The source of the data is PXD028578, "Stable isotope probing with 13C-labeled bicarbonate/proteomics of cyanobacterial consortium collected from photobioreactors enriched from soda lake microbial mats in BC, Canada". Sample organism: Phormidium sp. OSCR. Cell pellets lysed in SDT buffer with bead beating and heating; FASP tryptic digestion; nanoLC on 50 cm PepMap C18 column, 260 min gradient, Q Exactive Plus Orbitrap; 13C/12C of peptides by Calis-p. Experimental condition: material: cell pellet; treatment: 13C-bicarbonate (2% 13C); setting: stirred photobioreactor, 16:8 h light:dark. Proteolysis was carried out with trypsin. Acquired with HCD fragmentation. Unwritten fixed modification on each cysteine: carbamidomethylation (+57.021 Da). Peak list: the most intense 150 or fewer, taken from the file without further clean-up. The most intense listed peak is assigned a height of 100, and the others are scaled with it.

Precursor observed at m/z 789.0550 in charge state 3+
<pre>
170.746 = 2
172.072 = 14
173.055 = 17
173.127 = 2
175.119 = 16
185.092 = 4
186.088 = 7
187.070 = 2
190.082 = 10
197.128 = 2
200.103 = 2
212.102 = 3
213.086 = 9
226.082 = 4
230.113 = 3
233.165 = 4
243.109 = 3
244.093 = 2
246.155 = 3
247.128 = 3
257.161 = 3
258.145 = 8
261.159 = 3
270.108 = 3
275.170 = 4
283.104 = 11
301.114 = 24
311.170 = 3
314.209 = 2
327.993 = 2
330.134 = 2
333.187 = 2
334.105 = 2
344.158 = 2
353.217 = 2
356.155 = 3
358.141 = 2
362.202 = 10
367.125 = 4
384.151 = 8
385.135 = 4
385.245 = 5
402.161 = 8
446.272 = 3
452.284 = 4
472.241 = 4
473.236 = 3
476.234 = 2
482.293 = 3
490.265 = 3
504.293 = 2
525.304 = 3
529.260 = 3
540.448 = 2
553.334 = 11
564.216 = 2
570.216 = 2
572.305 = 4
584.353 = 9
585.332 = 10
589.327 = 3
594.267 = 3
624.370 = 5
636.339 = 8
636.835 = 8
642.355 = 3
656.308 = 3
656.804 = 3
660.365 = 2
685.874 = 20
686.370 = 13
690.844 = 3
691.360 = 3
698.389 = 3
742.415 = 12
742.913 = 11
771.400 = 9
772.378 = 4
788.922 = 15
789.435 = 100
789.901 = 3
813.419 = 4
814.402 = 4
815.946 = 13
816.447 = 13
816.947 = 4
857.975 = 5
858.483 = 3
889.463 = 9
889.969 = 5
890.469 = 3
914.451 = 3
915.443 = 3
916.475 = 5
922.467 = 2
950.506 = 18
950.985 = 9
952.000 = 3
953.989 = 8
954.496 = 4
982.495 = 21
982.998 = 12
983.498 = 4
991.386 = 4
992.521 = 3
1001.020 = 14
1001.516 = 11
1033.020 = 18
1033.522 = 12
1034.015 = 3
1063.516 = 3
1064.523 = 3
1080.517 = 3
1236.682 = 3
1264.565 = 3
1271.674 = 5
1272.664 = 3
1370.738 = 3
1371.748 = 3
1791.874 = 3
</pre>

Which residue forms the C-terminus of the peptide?
Lysine, K.

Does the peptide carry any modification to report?
Yes. To report: oxidation on M7.

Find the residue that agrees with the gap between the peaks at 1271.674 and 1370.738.
The spacing of 99.064 matches valine (V), whose residue mass is 99.068.

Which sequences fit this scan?
DGQTGEM[Oxidation]FIVQARPETVQSQK, high

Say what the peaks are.
m/z 301.114: b3
m/z 982.495: y17²⁺
m/z 685.874: y12²⁺
m/z 1033.020: y18²⁺
m/z 173.055: b2
m/z 1001.020: y18-CH4SO²⁺
m/z 815.946: y14²⁺
m/z 816.447: y14²⁺ M+1
m/z 686.370: y12²⁺ M+1
m/z 982.998: y17²⁺ M+1
m/z 742.415: y13²⁺
m/z 1033.522: y18²⁺ M+1
m/z 283.104: b3-H2O
m/z 1001.516: y18-CH4SO²⁺ M+1
m/z 742.913: y13²⁺ M+1
m/z 362.202: y3
m/z 889.463: y15²⁺
m/z 258.145: y2-NH3
m/z 402.161: b4
m/z 636.339: y11²⁺
m/z 953.989: y16²⁺
m/z 384.151: b4-H2O
m/z 636.835: y11²⁺ M+1
m/z 186.088: int GQ
m/z 889.969: y15²⁺ M+1
m/z 1271.674: y11
m/z 916.475: y8
m/z 816.947: y14²⁺ M+2
m/z 275.170: y2
m/z 954.496: y16²⁺ M+1
m/z 385.135: b4-NH3
m/z 983.498: y17²⁺ M+2
m/z 572.305: y10²⁺
m/z 233.165: int FI-CO
m/z 1370.738: y12
m/z 473.236: y4-NH3
m/z 212.102: int QT-H2O
m/z 257.161: y2-H2O
m/z 490.265: y4
m/z 890.469: y15²⁺ M+2
m/z 589.327: y5
m/z 261.159: int FI
m/z 1371.748: y12 M+1
m/z 230.113: int QT
m/z 570.216: b6-H2O
m/z 200.103: int QA
m/z 334.105: int GEM[Oxidation]
m/z 187.070: int GE
m/z 344.158: int QSQ